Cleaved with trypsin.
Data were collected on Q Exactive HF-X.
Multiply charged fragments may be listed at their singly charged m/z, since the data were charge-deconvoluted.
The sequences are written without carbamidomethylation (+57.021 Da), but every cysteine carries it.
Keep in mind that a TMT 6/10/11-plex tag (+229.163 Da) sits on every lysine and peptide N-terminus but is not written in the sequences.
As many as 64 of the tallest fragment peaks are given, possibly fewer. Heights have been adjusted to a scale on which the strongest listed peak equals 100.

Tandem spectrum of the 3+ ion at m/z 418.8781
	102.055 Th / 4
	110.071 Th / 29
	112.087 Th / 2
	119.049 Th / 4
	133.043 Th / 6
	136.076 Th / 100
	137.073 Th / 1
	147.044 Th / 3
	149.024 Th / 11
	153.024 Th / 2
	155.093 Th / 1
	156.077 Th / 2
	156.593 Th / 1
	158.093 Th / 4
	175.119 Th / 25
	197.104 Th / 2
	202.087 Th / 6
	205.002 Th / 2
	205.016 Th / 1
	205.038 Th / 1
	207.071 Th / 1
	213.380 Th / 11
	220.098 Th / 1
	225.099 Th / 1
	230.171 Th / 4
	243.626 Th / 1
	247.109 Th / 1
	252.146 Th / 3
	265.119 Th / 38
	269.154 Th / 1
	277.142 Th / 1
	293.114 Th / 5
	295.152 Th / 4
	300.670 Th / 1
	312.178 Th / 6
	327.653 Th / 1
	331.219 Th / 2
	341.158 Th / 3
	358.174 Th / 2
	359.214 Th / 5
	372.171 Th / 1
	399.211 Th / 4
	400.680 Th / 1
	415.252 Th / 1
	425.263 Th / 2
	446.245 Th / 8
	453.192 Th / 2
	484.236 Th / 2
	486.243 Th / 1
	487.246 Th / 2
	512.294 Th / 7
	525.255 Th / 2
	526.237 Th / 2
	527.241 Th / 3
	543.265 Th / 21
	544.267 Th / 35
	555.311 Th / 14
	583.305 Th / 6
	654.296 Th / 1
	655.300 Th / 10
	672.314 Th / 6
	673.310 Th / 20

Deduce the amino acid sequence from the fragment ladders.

Given a precursor m/z of 418.8781 and a charge of 3+, the neutral mass equals 1253.612 Da.

y series (read from the C-terminus; start 19.018, water plus a proton):
y1 175.119: +156.101 = R
y2 312.178: +137.059 = H
y3 425.263: +113.085 = L/I
y4 512.294: +87.031 = S
Subtract the last y ion from the whole peptide (MH+): 742.33 = an unread stretch

Here is the b series, read from the N-terminus and starting from a proton (1.007):
b1 359.214: +358.207 = E with the terminal +229.16
b2 446.245: +87.031 = S
b3 583.305: +137.060 = H

b 583.305 plus y 512.294 differs from the neutral mass plus two protons by 160.03 = C(+57.02)

The matching peptide is ESHCSIHR; 1253.614 Da is its calculated mass. The steps do not tell L from I, so the letters chosen there are not shown by the ladders.

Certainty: 99%
Ions assigned:
| m/z | ion |
|---|---|
| 175.119 | y1 |
| 312.178 | y2 |
| 156.593 | y2++ |
| 425.263 | y3 |
| 512.294 | y4 |
| 359.214 | b1 |
| 446.245 | b2 |
| 583.305 | b3 |
| 372.171 | b4++ |
| 158.093 | y1-NH3 |
| 295.152 | y2-NH3 |
| 655.300 | y5-NH3 |
| 331.219 | a1 |
| 555.311 | a3 |
| 102.055 | imm(E) |
| 110.071 | imm(H) |
| 112.087 | imm(R-NH3) |
| 133.043 | imm(C(cam)) |
| 230.171 | whole tag |